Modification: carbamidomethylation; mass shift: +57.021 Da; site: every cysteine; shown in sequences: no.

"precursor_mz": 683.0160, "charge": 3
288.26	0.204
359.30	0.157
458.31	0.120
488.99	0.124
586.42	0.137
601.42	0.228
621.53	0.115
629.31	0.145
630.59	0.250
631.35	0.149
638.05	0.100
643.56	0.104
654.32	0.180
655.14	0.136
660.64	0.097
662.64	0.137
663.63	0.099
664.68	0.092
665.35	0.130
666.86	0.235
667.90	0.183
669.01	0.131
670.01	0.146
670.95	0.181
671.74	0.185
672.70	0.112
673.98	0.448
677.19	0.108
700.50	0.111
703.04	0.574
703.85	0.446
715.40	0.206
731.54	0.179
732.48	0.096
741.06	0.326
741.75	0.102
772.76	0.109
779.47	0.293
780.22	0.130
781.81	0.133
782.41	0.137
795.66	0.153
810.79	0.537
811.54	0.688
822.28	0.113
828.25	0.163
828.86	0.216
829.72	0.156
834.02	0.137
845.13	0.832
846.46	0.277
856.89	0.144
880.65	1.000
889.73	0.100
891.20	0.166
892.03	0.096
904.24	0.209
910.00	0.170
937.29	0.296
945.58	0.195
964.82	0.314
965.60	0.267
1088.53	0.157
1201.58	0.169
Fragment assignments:
880.65  b15(2+)
845.13  b14(2+)
937.29  b16(2+)
846.46  y7
666.86  b11(2+)
601.42  b10(2+)
715.40  y6
288.26  y2
654.32  y11(2+)
731.54  b12(2+)
1201.58  b10
359.30  y3
1088.53  b9
795.66  b13(2+)
586.42  y5
458.31  y4
677.19  precursor-H2O(3+)
Candidate sequences:
1. [Gln->pyro-Glu]-QQLKPYTMDLMEQVALR 99%
Calculated mass: 2046.0278 Da
Matched intensity: 34%
Cleavages seen: 9 of 16
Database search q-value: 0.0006
Protein: Apolipoprotein A-V (APOA5, Q6Q788)
Residues: 127-143
Species: Homo sapiens
Residues the ladder does not order: Q1-Y6, T7-D9

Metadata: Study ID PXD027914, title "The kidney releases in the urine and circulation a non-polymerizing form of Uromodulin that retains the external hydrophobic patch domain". Source organism: Homo sapiens. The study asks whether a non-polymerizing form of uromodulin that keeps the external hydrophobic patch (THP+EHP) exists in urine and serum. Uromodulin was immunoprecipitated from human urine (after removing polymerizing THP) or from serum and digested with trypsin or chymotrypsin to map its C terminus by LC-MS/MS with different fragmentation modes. Proteins were cut into peptides with trypsin. The peptide ions were fragmented by CID. Fragment m/z values are accurate only to about 0.5.